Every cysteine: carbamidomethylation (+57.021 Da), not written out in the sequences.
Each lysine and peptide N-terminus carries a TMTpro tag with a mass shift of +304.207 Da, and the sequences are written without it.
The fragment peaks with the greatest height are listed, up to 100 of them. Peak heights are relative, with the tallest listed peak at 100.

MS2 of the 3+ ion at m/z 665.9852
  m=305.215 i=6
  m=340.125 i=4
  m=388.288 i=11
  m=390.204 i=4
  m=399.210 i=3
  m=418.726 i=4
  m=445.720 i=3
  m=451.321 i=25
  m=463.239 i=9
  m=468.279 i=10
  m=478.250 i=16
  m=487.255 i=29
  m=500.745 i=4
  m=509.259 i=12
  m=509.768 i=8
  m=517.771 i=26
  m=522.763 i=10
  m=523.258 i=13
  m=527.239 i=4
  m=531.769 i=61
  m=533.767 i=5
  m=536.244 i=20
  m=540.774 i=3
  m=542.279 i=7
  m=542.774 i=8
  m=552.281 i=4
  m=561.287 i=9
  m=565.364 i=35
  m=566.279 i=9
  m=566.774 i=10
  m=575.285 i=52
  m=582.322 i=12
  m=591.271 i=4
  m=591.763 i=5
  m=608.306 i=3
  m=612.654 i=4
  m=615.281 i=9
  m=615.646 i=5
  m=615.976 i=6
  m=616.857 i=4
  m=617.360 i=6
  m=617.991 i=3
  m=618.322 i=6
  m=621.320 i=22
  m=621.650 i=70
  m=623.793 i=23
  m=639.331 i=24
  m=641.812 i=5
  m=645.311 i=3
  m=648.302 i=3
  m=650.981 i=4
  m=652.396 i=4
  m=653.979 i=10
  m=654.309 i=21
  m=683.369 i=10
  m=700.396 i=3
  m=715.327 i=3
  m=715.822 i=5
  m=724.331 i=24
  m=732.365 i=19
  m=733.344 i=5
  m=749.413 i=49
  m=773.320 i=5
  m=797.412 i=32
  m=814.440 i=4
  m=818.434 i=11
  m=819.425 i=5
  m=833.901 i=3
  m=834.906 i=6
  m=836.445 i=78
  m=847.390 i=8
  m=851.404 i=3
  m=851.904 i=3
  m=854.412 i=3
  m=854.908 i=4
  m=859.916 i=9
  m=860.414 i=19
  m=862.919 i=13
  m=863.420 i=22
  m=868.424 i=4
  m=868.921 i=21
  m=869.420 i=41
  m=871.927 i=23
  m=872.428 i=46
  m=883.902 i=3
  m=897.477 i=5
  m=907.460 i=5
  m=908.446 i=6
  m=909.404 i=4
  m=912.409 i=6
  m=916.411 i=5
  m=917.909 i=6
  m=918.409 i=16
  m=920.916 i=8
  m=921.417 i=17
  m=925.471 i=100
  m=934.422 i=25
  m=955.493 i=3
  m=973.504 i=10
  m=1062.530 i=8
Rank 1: YNTNQHSDS(ph)NK 0.99
Theoretical neutral mass: 1994.9344 Da | Mass error: -0.3 ppm | Bond coverage: 10 of 10 | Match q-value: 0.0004 | Protein: Protein kinase, putative (PF3D7_0926100, Q8I2P8) | Location: 507-517 | Neutral mass: 1994.934 Da
Fragment matches:
305.215  whole tag
340.125  int(HSD)
418.726  y5-H3PO4++
451.321  y1
468.279  b1
487.255  y6-H3PO4++
522.763  b6-H2O++
523.258  b6-NH3++
527.239  y6-H2O++
531.769  b6++
536.244  y6++
565.364  y2
566.279  b7-H2O++
566.774  b7-NH3++
575.285  b7++
582.322  b2
591.271  y7-H2O++
591.763  y7-NH3++
608.306  y8-H3PO4++
623.793  b8-H2O++
683.369  b3
724.331  b10-H3PO4++
732.365  y3
749.413  y4-H3PO4
773.320  b10++
797.412  b4
836.445  y5-H3PO4
847.390  y4
897.477  a5
907.460  b5-H2O
908.446  b5-NH3
916.411  y5-H2O
925.471  b5
934.422  y5
973.504  y6-H3PO4
1062.530  b6

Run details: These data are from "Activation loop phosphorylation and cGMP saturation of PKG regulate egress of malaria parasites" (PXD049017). Sample from Plasmodium falciparum 3D7. Enzymatic digestion was performed using trypsin. Instrument: Orbitrap Eclipse (fragmentation by CID).